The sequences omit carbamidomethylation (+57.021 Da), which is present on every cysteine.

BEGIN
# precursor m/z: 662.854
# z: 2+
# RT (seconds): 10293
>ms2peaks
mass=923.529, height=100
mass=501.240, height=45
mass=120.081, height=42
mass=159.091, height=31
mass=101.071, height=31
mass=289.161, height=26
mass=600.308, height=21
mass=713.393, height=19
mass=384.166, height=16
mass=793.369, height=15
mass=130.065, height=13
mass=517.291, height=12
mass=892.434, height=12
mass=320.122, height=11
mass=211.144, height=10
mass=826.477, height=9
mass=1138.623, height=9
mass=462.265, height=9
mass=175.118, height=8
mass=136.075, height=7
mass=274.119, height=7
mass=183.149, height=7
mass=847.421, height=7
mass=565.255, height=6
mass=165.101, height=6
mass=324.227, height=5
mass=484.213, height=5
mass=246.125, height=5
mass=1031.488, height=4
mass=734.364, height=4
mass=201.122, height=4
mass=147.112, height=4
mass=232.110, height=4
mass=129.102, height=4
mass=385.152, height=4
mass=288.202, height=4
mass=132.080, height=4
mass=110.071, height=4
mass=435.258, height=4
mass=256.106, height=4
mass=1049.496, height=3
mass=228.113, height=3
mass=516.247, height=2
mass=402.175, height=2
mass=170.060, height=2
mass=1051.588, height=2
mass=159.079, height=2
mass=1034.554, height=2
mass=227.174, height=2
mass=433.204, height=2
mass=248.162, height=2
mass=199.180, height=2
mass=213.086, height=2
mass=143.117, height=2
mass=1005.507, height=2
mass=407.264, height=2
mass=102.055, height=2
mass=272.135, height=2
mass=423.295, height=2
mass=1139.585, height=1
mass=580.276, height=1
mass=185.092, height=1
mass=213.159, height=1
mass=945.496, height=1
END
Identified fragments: 101.071 -> immonium Q; 159.091 -> immonium W; 175.118 -> y(1); 183.149 -> internal-PL-CO; 185.092 -> internal-PD-CO; 199.180 -> internal-LL-CO; 211.144 -> internal-PL; 213.086 -> internal-PD; 213.159 -> internal-LV; 227.174 -> internal-LL; 246.125 -> a(2); 256.106 -> b(2)-H2O; 272.135 -> y(2)-NH3; 274.119 -> b(2); 289.161 -> y(2); 324.227 -> internal-PLL; 384.166 -> b(3)-H2O; 385.152 -> b(3)-NH3; 402.175 -> b(3); 423.295 -> internal-PLLV; 462.265 -> y(8)^2; 484.213 -> y(4)-NH3; 501.240 -> y(4); 517.291 -> y(9)-H2O^2; 600.308 -> y(5); 713.393 -> y(6); 826.477 -> y(7); 923.529 -> y(8); 1034.554 -> y(9)-NH3; 1051.588 -> y(9); 1138.623 -> y(10)
Possible identities:
* WSQPLLVPDNR [99%]
Mods: none
Formula: C60H93N17O17
Monoisotopic mass: 1323.6935 Da
Share of listed intensity explained: 68%
Cleavages seen: 9 of 10
Protein's organism: Homo sapiens
Precursor neutral mass: 1323.693 Da
Order not shown by the fragments: P8-D9

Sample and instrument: The sample analysed here came from Homo sapiens. The spectra were recorded with HCD fragmentation.